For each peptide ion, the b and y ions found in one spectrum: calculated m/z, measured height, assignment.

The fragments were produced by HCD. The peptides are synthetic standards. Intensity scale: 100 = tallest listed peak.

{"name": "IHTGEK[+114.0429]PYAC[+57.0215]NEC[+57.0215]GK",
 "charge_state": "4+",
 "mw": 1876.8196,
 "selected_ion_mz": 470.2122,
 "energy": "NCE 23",
 "ions": [[147.1128, 5, "y1"], [204.1343, 9, "y2"], [251.1503, 18, "b2"], [269.6346, 4, "b5(2+)"], [304.1288, 4, "y5(2+)"], [352.1979, 6, "b3"], [364.1649, 40, "y3"], [371.1892, 6, "b9(3+)"], [384.1442, 12, "y6(2+)"], [390.7036, 62, "b6(2+)"], [409.2194, 4, "b4"], [419.6628, 9, "y7(2+)"], [439.2299, 15, "b7(2+)"], [493.2075, 29, "y4"], [501.1944, 5, "y8(2+)"], [505.5613, 6, "b12(3+)"], [520.7616, 58, "b8(2+)"], [538.2620, 19, "b5"], [549.7208, 100, "y9(2+)"], [556.2802, 60, "b9(2+)"], [588.9191, 3, "y14(3+)"], [607.2504, 49, "y5"], [636.2955, 16, "b10(2+)"], [670.7897, 8, "y10(2+)"], [693.3170, 10, "b11(2+)"], [757.8383, 3, "b12(2+)"], [767.2811, 16, "y6"], [780.3999, 6, "b6"], [838.3182, 7, "y7"], [1001.3815, 2, "y8"]]}

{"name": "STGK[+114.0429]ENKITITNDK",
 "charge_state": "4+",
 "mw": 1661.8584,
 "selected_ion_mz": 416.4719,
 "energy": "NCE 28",
 "ions": [[147.1128, 8, "y1"], [189.0870, 19, "b2"], [239.1188, 6, "y4(2+)"], [262.1397, 17, "y2"], [295.6609, 2, "y5(2+)"], [346.1847, 2, "y6(2+)"], [358.5244, 2, "b9(3+)"], [376.1827, 27, "y3"], [430.2170, 8, "b7(2+)"], [473.2597, 6, "y11(3+)"], [477.2303, 100, "y4"], [486.7591, 3, "b8(2+)"], [492.2668, 2, "y12(3+)"], [523.7957, 3, "y9(2+)"], [525.9494, 1, "y13(3+)"], [537.2829, 6, "b9(2+)"], [588.3170, 1, "y10(2+)"], [590.3144, 36, "y5"], [617.2889, 5, "b5"], [691.3621, 53, "y6"], [709.3859, 2, "y11(2+)"], [731.3318, 2, "b6"], [737.8966, 1, "y12(2+)"], [804.4462, 5, "y7"], [859.4268, 3, "b7"]]}

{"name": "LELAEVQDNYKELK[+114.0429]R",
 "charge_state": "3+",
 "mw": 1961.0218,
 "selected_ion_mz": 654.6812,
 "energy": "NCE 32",
 "ions": [[175.1190, 14, "y1"], [243.1339, 100, "b2"], [356.2180, 10, "b3"], [417.2568, 6, "y2"], [530.3409, 11, "y3"], [532.7960, 11, "y7(2+)"], [590.3094, 11, "y8(2+)"], [654.3387, 64, "y9(2+)"], [659.3835, 21, "y4"], [703.8730, 43, "y10(2+)"], [768.3943, 45, "y11(2+)"], [787.4785, 21, "y5"], [803.9128, 85, "y12(2+)"], [860.4548, 79, "y13(2+)"], [924.9761, 23, "y14(2+)"], [950.5418, 8, "y6"], [1064.5847, 20, "y7"], [1179.6117, 21, "y8"], [1307.6703, 23, "y9"], [1406.7386, 5, "y10"]]}

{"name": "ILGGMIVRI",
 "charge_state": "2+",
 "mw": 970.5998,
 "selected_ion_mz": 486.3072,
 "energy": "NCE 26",
 "ions": [[132.1019, 14, "y1"], [227.1754, 24, "b2"], [284.1969, 57, "b3"], [387.2714, 4, "y3"], [429.7651, 4, "y8(2+)"], [500.3555, 6, "y4"], [631.3960, 4, "y5"], [688.4174, 4, "y6"], [745.4389, 100, "y7"], [858.5229, 22, "y8"]]}

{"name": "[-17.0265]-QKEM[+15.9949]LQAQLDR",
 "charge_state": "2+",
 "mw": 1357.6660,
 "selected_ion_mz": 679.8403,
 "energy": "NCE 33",
 "ions": [[175.1190, 54, "y1"], [240.1343, 44, "b2"], [290.1459, 23, "y2"], [369.1768, 34, "b3"], [403.2299, 32, "y3"], [495.7555, 2, "y8(2+)"], [516.2123, 20, "b4"], [531.2885, 38, "y4"], [602.3256, 100, "y5"], [624.3243, 2, "y10(2+)"], [629.2963, 9, "b5"], [730.3842, 68, "y6"], [757.3549, 5, "b6"], [828.3920, 3, "b7"], [843.4683, 39, "y7"], [956.4506, 2, "b8"], [990.5037, 8, "y8"], [1119.5463, 6, "y9"], [1184.5616, 2, "b10"]]}

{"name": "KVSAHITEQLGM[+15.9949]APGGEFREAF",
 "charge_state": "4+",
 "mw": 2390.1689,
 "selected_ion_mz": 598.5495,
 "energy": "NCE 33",
 "ions": [[166.0863, 26, "y1"], [237.1234, 4, "y2"], [262.1530, 3, "b5(2+)"], [318.6950, 2, "b6(2+)"], [332.1821, 5, "b9(3+)"], [369.2189, 2, "b7(2+)"], [369.8767, 5, "b10(3+)"], [386.2398, 2, "b4"], [388.8839, 12, "b11(3+)"], [433.7402, 6, "b8(2+)"], [437.8957, 6, "b12(3+)"], [497.7694, 83, "b9(2+)"], [505.2405, 100, "y9(2+)"], [522.2671, 6, "y4"], [523.2987, 10, "b5"], [540.7591, 4, "y10(2+)"], [554.3115, 16, "b10(2+)"], [582.8222, 95, "b11(2+)"], [636.3828, 7, "b6"], [656.3399, 25, "b12(2+)"], [669.3355, 20, "y5"], [691.8585, 7, "b13(2+)"], [737.4304, 2, "b7"], [798.3781, 5, "y6"], [855.3995, 16, "y7"], [866.4730, 4, "b8"], [912.4210, 41, "y8"], [994.5316, 5, "b9"], [1009.4738, 50, "y9"], [1080.5109, 5, "y10"], [1082.5100, 2, "y20(2+)"], [1107.6157, 2, "b10"], [1164.6372, 2, "b11"]]}

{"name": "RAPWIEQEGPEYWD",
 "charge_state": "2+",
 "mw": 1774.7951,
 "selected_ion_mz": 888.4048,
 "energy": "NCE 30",
 "ions": [[228.1455, 38, "b2"], [320.1241, 54, "y2"], [483.1874, 13, "y3"], [511.2776, 25, "b4"], [534.2671, 12, "b9(2+)"], [582.7935, 7, "b10(2+)"], [624.3616, 52, "b5"], [647.3148, 23, "b11(2+)"], [709.2828, 13, "y5"], [728.8464, 8, "b12(2+)"], [753.4042, 41, "b6"], [766.3043, 11, "y6"], [821.8860, 19, "b13(2+)"], [881.4628, 28, "b7"], [1010.5054, 55, "b8"], [1067.5269, 59, "b9"], [1293.6222, 100, "b11"], [1456.6855, 87, "b12"]]}

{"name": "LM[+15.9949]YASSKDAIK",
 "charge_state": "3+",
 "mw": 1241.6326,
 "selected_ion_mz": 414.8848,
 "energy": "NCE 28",
 "ions": [[147.1128, 100, "y1"], [260.1969, 22, "y2"], [261.1267, 31, "b2"], [331.1976, 9, "y6(2+)"], [331.2340, 24, "y3"], [374.7136, 19, "y7(2+)"], [410.2322, 35, "y8(2+)"], [446.2609, 34, "y4"], [491.7638, 71, "y9(2+)"], [565.2816, 91, "y10(2+)"], [661.3879, 20, "y6"], [748.4199, 84, "y7"], [819.4570, 69, "y8"], [982.5204, 10, "y9"]]}